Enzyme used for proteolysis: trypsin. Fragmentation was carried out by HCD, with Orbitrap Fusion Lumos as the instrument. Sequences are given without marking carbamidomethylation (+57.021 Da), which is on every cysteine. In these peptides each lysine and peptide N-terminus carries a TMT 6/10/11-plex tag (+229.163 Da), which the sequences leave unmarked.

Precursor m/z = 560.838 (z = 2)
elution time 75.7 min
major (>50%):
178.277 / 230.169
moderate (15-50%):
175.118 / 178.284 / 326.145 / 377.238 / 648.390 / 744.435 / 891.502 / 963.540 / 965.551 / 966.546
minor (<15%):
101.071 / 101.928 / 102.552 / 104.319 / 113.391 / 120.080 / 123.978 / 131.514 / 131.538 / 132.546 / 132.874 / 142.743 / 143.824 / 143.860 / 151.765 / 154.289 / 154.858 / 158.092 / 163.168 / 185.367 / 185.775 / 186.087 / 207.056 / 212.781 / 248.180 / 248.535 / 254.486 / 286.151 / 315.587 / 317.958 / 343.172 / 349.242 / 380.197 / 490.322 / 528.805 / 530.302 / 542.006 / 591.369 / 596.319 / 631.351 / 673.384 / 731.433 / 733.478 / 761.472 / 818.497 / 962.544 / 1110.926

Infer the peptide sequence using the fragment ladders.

The precursor ion at m/z 560.838 carries charge 2+, so its neutral mass is 1119.661 Da.

The y series goes from the C-terminus, and its starting value is water plus a proton (19.018):
y1 175.118: +156.100 = R
y ion 530.302: +355.184 = a gap (residues unknown)
y ion 631.351: +101.049 = T
y ion 744.435: +113.084 = L/I
From the last y ion to the whole peptide (MH+): 376.23 = F with the terminal +229.16

b ladder, read from the N-terminal end, beginning with a proton (1.007):
b1 377.238: +376.231 = F with the terminal +229.16
b2 490.322: +113.084 = L/I
b3 591.369: +101.047 = T
b4 648.390: +57.021 = G
b5 761.472: +113.082 = L/I
b6 818.497: +57.025 = G
Between the last b ion and the whole peptide (MH+ - H2O): 284.16 = maybe Q + R; order not shown

Between the cleavages of b 818.497 and y 175.118, by the precursor mass: 128.06 = Q

This spectrum was matched to FLTGIGQR, which has a computed mass of 1119.660 Da. Caveat: nothing in these steps tells L from I.

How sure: confident, 99%
What each peak is: 230.17 -> cleaved tag; 648.39 -> b4; 175.12 -> y1; 744.44 -> y7; 377.24 -> b1; 761.47 -> b5; 818.50 -> b6; 530.30 -> y5; 733.48 -> a5; 343.17 -> y3-NH3; 158.09 -> y1-NH3; 631.35 -> y6; 591.37 -> b3; 349.24 -> a1; 490.32 -> b2; 286.15 -> y2-NH3; 120.08 -> imm(F); 101.07 -> imm(Q)